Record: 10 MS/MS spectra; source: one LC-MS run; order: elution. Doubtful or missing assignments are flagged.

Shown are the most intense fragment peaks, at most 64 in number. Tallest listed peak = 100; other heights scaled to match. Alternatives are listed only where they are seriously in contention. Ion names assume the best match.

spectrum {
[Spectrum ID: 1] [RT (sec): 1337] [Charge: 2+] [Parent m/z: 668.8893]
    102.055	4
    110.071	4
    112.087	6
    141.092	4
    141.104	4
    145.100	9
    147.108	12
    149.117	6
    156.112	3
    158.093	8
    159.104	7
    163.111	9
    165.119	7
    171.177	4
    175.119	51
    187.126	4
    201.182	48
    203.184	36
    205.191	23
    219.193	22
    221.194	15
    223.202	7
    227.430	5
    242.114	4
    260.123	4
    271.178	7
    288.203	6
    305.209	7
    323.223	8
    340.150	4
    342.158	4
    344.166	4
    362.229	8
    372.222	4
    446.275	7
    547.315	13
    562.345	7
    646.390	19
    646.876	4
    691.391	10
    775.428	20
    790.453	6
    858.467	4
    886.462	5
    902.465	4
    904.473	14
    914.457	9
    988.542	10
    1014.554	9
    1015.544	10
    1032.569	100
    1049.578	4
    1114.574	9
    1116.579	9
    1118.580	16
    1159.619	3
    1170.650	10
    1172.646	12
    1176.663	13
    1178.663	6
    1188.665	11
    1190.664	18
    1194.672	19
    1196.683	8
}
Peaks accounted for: 102.055 [immonium E]; 112.087 [immonium R-NH3]; 158.093 [y1-NH3]; 175.119 [y1]; 242.114 [TGT-H2O internal]; 260.123 [TGT internal]; 271.178 [y2-NH3]; 288.203 [y2]; 372.222 [y3-NH3]; 446.275 [y4]; 547.315 [y5]; 562.345 [b2]; 646.390 [y6]; 691.391 [b3]; 775.428 [y7]; 790.453 [b4]; 886.462 [y8-H2O]; 904.473 [y8]; 1032.569 [b7-NH3]; 1049.578 [b7]
Proposed peptide: (+304.21)-KEEVTGTLR, moderate, 75% / K(+304.21)EEVTGTLR, very weak, 20%
These differ only in where the modification sits.
Precursor neutral mass: 1335.764 Da

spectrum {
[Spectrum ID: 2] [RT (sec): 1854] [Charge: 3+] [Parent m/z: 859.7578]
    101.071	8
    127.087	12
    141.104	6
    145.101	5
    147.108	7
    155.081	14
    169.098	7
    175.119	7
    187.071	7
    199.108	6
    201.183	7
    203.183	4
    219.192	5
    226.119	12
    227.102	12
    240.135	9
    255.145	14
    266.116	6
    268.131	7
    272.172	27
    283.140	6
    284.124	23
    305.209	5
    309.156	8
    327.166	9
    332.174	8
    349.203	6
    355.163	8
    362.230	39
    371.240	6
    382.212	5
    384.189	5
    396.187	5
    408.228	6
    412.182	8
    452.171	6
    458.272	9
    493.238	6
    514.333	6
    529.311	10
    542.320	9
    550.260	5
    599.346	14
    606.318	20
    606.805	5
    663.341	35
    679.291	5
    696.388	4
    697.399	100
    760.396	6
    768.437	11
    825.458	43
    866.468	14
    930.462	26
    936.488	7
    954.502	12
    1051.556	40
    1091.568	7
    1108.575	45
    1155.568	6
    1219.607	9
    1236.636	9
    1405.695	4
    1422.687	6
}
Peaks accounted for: 101.071 [immonium Q]; 127.087 [GP-CO internal]; 141.104 [AP-CO internal]; 155.081 [GP internal]; 169.098 [AP internal]; 175.119 [y1]; 187.071 [GE internal]; 199.108 [PE-CO internal]; 226.119 [PQ internal]; 227.102 [PE internal]; 240.135 [APA internal]; 255.145 [y2-NH3]; 266.116 [GPE-H2O internal]; 268.131 [GPP(+15.99) internal]; 272.172 [y2]; 283.140 [GPQ internal]; 284.124 [GPE internal]; 327.166 [PAAS internal]; 349.203 [y7²⁺]; 355.163 [PEGA internal]; 362.230 [b1]; 371.240 [y3]; 396.187 [P(+15.99)GPQ internal]; 412.182 [PQGE internal]; 458.272 [y4]; 493.238 [PP(+15.99)GPQ internal]; 529.311 [y5]; 542.320 [b3-CH4SO]; 550.260 [PP(+15.99)GPQG internal]; 599.346 [b4-CH4SO]; 606.318 [b3]; 663.341 [b4]; 697.399 [y7]; 760.396 [b5]; 768.437 [y8]; 825.458 [y9]; 866.468 [b7-CH4SO]; 930.462 [b7]; 936.488 [y10-H2O]; 954.502 [y10]; 1051.556 [y11]; 1108.575 [y12]; 1155.568 [b9]; 1219.607 [y13-NH3]; 1236.636 [y13]; 1405.695 [b12-CH4SO]; 1422.687 [y15]
Proposed peptide: (+304.21)-GPM(+15.99)GPP(+15.99)GPQGEQGPEGAPAASVPR, weak, 50% / (+304.21)-GP(+15.99)MGPP(+15.99)GPQGEQGPEGAPAASVPR, very weak, 25% / other, very weak, 25%
These differ only in where the modification sits.
Precursor neutral mass: 2576.252 Da

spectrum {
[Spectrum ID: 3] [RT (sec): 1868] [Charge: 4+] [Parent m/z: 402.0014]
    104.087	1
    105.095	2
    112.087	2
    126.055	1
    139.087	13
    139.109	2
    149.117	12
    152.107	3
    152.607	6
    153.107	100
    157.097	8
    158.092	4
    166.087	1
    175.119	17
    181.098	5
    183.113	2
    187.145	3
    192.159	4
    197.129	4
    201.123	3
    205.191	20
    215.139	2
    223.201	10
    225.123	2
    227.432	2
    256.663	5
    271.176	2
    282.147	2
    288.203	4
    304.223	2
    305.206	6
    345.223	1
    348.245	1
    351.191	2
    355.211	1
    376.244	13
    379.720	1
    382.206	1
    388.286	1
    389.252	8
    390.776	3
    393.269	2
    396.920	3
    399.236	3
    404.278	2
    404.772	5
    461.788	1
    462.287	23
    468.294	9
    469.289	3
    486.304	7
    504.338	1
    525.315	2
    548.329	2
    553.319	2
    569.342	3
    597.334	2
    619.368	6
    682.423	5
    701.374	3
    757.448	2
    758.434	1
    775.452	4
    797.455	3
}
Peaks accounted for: 112.087 [immonium R-NH3]; 158.092 [y1-NH3]; 175.119 [y1]; 271.176 [y2-NH3]; 282.147 [T(-18.01)PT internal]; 288.203 [y2]; 376.244 [b1]; 389.252 [y3]; 399.236 [y7²⁺]; 404.772 [b2²⁺]; 462.287 [b3²⁺]; 468.294 [y4-H2O]; 486.304 [y4]; 569.342 [y5]; 682.423 [y6]; 797.455 [y7]
Proposed peptide: (+304.21)-AK(+304.21)DIT(-18.01)PTLR, strong, 90%
Elemental formula: C58[13C]14H125N19[15N]2O19
Error: -6.6 ppm
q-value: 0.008
Precursor neutral mass: 1603.976 Da

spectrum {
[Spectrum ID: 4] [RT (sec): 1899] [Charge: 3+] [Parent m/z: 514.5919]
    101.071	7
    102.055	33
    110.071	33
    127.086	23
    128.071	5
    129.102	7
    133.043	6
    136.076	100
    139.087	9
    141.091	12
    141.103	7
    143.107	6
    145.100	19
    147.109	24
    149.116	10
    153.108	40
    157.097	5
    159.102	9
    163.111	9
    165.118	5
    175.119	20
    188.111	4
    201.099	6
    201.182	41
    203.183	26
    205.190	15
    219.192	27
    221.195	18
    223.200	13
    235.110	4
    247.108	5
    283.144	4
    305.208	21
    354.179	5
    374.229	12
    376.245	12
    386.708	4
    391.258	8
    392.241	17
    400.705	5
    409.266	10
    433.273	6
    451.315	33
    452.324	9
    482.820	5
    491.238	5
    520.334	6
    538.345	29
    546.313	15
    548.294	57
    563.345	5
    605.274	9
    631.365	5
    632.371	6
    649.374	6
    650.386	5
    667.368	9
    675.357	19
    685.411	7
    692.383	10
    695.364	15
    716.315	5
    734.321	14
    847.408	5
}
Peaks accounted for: 102.055 [immonium E]; 110.071 [immonium H]; 136.076 [immonium Y]; 175.119 [y1]; 376.245 [b1]; 433.273 [b2]; 491.238 [y3]; 548.294 [b3]; 605.274 [y4]; 667.368 [a4]; 695.364 [b4]; 716.315 [y5-H2O]; 734.321 [y5]; 847.408 [y6]
Proposed peptide: (+304.21)-AGDFLENH(+15.99)YR, moderate, 65% / other, very weak, 35%
Precursor neutral mass: 1540.754 Da

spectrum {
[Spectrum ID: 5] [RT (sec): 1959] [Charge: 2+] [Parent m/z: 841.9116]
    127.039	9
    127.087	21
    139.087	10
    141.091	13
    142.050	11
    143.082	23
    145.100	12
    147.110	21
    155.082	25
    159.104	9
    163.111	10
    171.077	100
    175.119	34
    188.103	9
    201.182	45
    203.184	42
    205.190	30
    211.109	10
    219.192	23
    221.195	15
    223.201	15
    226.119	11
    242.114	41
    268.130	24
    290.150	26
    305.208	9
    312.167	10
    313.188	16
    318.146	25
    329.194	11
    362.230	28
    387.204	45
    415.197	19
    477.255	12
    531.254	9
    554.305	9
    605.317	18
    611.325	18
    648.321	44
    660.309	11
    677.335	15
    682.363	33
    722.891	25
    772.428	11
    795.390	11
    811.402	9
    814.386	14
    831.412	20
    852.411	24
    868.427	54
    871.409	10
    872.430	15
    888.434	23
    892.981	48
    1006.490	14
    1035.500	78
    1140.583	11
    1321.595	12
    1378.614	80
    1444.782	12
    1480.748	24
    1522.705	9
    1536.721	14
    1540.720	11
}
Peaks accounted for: 175.119 [y1]; 242.114 [PGS internal]; 362.230 [b1]; 648.321 [b5]; 660.309 [y6-NH3]; 677.335 [y6]; 795.390 [b6]; 814.386 [y8-NH3]; 831.412 [y8]; 852.411 [b7]; 871.409 [y9-NH3]; 888.434 [y9]; 1006.490 [b9]; 1035.500 [y10]; 1321.595 [y14]
Proposed peptide: (+304.21)-GGGGN(+0.98)FGPGPGSNFR, moderate, 80% / other, very weak, 20%
Precursor neutral mass: 1681.809 Da

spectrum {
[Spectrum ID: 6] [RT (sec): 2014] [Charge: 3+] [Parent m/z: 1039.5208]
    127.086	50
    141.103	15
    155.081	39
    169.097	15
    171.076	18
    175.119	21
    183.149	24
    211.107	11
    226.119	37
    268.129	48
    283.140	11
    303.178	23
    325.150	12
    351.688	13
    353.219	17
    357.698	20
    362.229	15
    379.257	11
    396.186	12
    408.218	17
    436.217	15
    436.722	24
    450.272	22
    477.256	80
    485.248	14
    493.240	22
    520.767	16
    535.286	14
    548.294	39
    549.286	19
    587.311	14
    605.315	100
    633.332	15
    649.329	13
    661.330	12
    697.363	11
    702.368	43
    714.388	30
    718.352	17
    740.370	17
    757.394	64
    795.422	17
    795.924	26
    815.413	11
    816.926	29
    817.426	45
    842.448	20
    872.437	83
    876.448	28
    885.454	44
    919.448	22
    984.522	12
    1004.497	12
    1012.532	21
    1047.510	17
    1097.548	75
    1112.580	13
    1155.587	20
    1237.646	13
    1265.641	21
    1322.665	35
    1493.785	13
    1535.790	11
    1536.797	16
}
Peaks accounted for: 175.119 [y1]; 226.119 [AGP internal]; 268.129 [GPP(+15.99) internal]; 325.150 [GPP(+15.99)G internal]; 362.229 [b1]; 477.256 [b2]; 548.294 [b3]; 587.311 [b4-H2O]; 605.315 [b4]; 702.368 [b5]; 815.413 [b6]; 872.437 [b7]
Proposed peptide: (+304.21)-GDAGPP(+15.99)GPTGIRGLVGHP(+15.99)GSP(+15.99)GADGAQGRR, very weak, 35% / other, moderate, 65%
Precursor neutral mass: 3115.541 Da

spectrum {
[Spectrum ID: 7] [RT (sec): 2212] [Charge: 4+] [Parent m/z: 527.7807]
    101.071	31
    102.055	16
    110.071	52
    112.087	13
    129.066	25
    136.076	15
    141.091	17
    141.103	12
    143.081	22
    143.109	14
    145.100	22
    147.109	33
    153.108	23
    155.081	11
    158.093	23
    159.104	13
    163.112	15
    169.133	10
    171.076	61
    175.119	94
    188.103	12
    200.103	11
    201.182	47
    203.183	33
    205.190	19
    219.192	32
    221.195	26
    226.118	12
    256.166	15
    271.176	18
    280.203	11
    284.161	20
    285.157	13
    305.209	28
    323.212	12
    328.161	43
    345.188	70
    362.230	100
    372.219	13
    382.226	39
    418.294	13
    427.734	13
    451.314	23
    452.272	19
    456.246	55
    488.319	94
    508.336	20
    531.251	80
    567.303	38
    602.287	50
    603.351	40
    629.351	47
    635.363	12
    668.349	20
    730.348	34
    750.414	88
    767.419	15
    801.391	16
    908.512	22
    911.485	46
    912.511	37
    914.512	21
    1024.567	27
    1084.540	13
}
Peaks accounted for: 101.071 [immonium Q]; 102.055 [immonium E]; 112.087 [immonium R-NH3]; 158.093 [y1-NH3]; 175.119 [y1]; 200.103 [AGA internal]; 284.161 [GLP(+15.99) internal]; 305.209 [intact tag]; 328.161 [y3-NH3]; 345.188 [y3]; 362.230 [b1]; 531.251 [y5]; 602.287 [y6]; 629.351 [b4]; 730.348 [y8]; 801.391 [y9]; 911.485 [b7]; 1024.567 [b8]; 1084.540 [y12]
Proposed peptide: (+304.21)-GPP(+15.99)GPQGLP(+15.99)GLAGAAGEP(+15.99)GR, moderate, 70% / other, very weak, 30%
Precursor neutral mass: 2107.094 Da

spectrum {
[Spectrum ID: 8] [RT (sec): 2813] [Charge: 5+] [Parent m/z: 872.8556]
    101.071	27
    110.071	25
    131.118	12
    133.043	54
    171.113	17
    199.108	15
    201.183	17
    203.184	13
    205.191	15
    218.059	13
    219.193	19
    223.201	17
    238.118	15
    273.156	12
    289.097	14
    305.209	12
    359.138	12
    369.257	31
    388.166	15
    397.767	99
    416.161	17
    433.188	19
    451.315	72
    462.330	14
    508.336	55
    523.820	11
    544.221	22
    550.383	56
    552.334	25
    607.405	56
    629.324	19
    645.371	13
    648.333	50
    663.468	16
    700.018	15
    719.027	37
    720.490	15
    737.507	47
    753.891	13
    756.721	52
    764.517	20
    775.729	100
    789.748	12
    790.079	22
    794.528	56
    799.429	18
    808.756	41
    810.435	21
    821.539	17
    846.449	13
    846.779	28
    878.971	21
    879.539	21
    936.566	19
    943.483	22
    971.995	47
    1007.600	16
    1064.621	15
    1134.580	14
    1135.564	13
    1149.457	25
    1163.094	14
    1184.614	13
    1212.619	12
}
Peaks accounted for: 101.071 [immonium Q]; 110.071 [immonium H]; 133.043 [immonium C(cam)]; 171.113 [LG internal]; 199.108 [PT internal]; 218.059 [GC(+57.02) internal]; 289.097 [C(+57.02)Q internal]; 359.138 [C(+57.02)PT internal]; 369.257 [b1²⁺]; 416.161 [C(+57.02)PTG internal]; 451.315 [y1]; 550.383 [y2]; 552.334 [b4²⁺]; 645.371 [b6²⁺]; 648.333 [b12³⁺]; 663.468 [y3]; 719.027 [b14³⁺]; 737.507 [b1]; 753.891 [b8²⁺]; 756.721 [b15³⁺]; 764.517 [y4]; 775.729 [b16³⁺]; 808.756 [b17³⁺]; 810.435 [b9²⁺]; 846.449 [b18³⁺]; 846.779 [b18³⁺ 13C]; 878.971 [b10²⁺]; 879.539 [y5]; 971.995 [b12²⁺]; 1007.600 [y6]; 1134.580 [b15²⁺]; 1163.094 [b16²⁺]; 1212.619 [b17²⁺]
Proposed peptide: (+304.21)-K(+304.21)PPD(+57.02)ADGC(+57.02)LHADPDLGVLC(+57.02)PTGC(+57.02)QLQDTLVK(+304.21), weak, 45% / (+304.21)-K(+304.21)PPDAD(+57.02)GC(+57.02)LHADPDLGVLC(+57.02)PTGC(+57.02)QLQDTLVK(+304.21), very weak, 25% / other, very weak, 30%
These differ only in where the modification sits.
Precursor neutral mass: 4359.242 Da

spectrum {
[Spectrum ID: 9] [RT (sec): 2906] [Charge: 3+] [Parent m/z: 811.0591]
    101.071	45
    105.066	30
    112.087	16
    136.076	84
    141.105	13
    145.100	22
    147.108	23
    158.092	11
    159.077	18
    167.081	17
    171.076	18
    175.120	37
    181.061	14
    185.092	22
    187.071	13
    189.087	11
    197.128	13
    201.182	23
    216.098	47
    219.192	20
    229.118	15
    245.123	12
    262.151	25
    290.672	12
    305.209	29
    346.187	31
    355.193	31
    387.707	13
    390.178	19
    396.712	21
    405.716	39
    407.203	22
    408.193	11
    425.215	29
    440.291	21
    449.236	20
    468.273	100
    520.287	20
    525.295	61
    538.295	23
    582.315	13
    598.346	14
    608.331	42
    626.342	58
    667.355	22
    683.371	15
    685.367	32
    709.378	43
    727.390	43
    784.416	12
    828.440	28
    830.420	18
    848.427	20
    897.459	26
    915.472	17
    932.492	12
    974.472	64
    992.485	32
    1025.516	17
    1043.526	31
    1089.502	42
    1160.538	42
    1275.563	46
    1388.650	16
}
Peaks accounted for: none made
Proposed peptide: unidentified
Precursor neutral mass: 2430.155 Da

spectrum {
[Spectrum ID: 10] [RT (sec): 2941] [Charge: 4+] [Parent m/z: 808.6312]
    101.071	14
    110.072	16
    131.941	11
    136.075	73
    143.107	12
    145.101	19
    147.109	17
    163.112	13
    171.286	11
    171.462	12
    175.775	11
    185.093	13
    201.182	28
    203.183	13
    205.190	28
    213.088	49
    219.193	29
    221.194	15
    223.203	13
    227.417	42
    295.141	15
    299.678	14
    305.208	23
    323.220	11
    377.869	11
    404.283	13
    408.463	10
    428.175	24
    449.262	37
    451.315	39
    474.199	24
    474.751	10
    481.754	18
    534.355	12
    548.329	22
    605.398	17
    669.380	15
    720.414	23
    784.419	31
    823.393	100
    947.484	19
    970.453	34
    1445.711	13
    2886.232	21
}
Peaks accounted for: 101.071 [immonium Q]; 136.075 [immonium Y]; 299.678 [y2²⁺]; 305.208 [intact tag]; 428.175 [PSQD internal]; 449.262 [b2]; 451.315 [y1]; 474.199 [PDFN internal]; 534.355 [y2-CH4SO]; 548.329 [b3]; 669.380 [y3]; 720.414 [y4-CH4SO]; 784.419 [y4]; 823.393 [b5]; 947.484 [y5]; 970.453 [b6]
Proposed peptide: (+304.21)-GSVC(+57.02)DFPDFNPSQDAETLYN(+0.98)AM(+15.99)K(+304.21), strong, 90%
Elemental formula: C126[13C]14H211N33[15N]2O48S2
Error: -1.3 ppm
Precursor neutral mass: 3230.496 Da

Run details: The sample was prepared from Capra hircus. The sample: strain: Anhui white goat; material: ovary; itraq mix: prepubertal and pubertal ovaries. The proteins had been digested by trypsin. What were the spectra measured on? Q Exactive HF.